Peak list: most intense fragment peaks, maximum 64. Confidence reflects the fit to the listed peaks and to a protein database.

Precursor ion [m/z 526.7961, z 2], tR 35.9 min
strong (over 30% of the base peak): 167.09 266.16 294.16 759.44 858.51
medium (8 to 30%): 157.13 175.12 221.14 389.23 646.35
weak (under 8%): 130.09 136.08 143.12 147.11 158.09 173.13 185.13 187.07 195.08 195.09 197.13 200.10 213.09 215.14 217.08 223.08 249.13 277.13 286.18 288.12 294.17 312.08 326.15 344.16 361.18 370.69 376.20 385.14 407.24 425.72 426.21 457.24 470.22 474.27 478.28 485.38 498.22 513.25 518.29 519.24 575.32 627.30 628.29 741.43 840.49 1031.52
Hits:
1. H(+57.02)VLATLGER | 0.75
2. (+57.02)-HVLATLGER | 0.15
Taxon: Mus musculus
Fragment ions for the leading candidate: 175.12 is y1+ +R; 361.18 is y3+ +GE; 474.27 is y4+ +L; 575.32 is y5+ +T; 646.35 is y6+ +A; 759.44 is y7+ +L; 858.51 is y8+ +V; 294.16 is b2+ +H(+57.02)V; 407.24 is b3+ +L; 478.28 is b4+ +A; 158.09 is y1-NH3+; 344.16 is y3-NH3+; 457.24 is y4-NH3+; 741.43 is y7-H2O+; 840.49 is y8-H2O+; 389.23 is b3-H2O+; 167.09 is a1+; 266.16 is a2+; 157.13 is internal-LA-CO; 185.13 is internal-LA; 187.07 is internal-GE; 197.13 is internal-TL-H2O; 215.14 is internal-TL; 286.18 is internal-LAT

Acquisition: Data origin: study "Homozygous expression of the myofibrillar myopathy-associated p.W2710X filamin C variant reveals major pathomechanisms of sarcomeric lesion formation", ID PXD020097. The sample was prepared from Mus musculus. The study examines homozygous knock-in mice carrying the myofibrillar myopathy-associated filamin C p.W2711X truncation to uncover mechanisms of sarcomeric lesion formation. Type I and type II fibers were laser-microdissected from soleus muscle of homozygous and wild-type mice and compared by label-free spectral-counting proteomics. Sample details: material: soleus muscle fiber sarcoplasm, laser-microdissected; extract: tryptic digest. The peptides result from digestion with trypsin. Instrument = Q Exactive.